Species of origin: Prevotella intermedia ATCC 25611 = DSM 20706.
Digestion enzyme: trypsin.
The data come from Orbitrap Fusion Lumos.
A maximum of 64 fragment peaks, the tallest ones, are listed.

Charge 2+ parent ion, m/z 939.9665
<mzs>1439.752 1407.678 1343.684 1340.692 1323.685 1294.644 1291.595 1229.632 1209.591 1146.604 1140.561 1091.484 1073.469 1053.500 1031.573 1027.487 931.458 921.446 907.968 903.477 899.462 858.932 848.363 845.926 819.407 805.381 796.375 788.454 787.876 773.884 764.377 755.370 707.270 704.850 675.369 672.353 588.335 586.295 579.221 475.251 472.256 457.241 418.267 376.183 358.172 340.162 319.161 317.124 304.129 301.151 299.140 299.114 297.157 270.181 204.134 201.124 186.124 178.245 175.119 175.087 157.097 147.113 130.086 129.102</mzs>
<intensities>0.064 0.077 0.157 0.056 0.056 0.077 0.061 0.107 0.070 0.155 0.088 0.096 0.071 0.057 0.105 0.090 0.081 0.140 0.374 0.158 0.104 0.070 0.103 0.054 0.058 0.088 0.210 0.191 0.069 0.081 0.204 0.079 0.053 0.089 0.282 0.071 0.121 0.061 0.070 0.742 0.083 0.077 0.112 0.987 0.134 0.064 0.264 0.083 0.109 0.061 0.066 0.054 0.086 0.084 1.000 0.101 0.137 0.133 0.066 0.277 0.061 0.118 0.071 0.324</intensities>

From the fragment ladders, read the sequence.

For precursor m/z 939.9665 and charge 2+: neutral mass 1877.918 Da.

y ladder, read from the C-terminal end, beginning with water plus a proton (19.018):
y1 147.113: +128.095 = K
y2 204.134: +57.021 = G
y3 319.161: +115.027 = D
y4 376.183: +57.022 = G
y5 475.251: +99.068 = V
y6 588.335: +113.084 = L/I
y7 675.369: +87.034 = S
y8 788.454: +113.085 = L/I
y9 903.477: +115.023 = D
y10 1031.573: +128.096 = K
y11 1146.604: +115.031 = D
y13 1407.678: +261.074 = maybe C(+57.02) + T, or M(+15.99) + N; order not shown
Delta (MH+ - last y): 471.25 = an unassigned stretch

The b series is read from the N-terminus and starts from a proton (1.007):
b? 157.097: +156.090 = maybe R, or G + V; order not shown
b? 270.181: +113.084 = L/I
b? 472.256: +202.075 = maybe A + M, or D + S; order not shown
b? 586.295: +114.039 = N
b? 848.363: +262.068 = maybe D + M(+15.99), or M + M; order not shown
b? 1091.484: +243.121 = maybe D + K, or R + S; order not shown
b? 1291.595: +200.111 = maybe L/I + S, or T + V; order not shown

Between the cleavages of b 586.295 and y 1146.604, by the precursor mass: 147.03 = M(+15.99)

Putting the steps together: <gap 156.090>L<gap 202.075>NM[Oxidation]DKDLSLVGDGK. This is not a full sequence. Mass does not tell L from I, so L stands for either.

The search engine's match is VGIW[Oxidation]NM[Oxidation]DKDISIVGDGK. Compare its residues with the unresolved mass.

156.090 = VG (calculated 156.090)
202.075 = W[Oxidation] (calculated 202.074)
Its calculated mass is 1877.919 Da, and the precursor gives 1877.918.

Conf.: strong
Annotation: 129.102 a2 | 130.086 y1-NH3 | 147.113 y1 | 157.097 b2 | 186.124 y2-H2O | 201.124 internal IS | 204.134 y2 | 270.181 b3 | 301.151 y3-H2O | 317.124 internal W[Oxidation]N | 319.161 y3 | 358.172 y4-H2O | 376.183 y4 | 457.241 y5-H2O | 472.256 b4 | 475.251 y5 | 586.295 b5 | 588.335 y6 | 675.369 y7 | 788.454 y8 | 796.375 y14-H2O++ | 805.381 y14++ | 848.363 b7 | 903.477 y9 | 907.968 precursor-CH4SO++ | 931.458 precursor-NH3++ | 1027.487 b9-CH4SO | 1031.573 y10 | 1073.469 b9-H2O | 1091.484 b9 | 1140.561 b10-CH4SO | 1146.604 y11 | 1229.632 y12-CH4SO | 1291.595 b11 | 1340.692 b12-CH4SO | 1343.684 y13-CH4SO | 1407.678 y13 | 1439.752 b13-CH4SO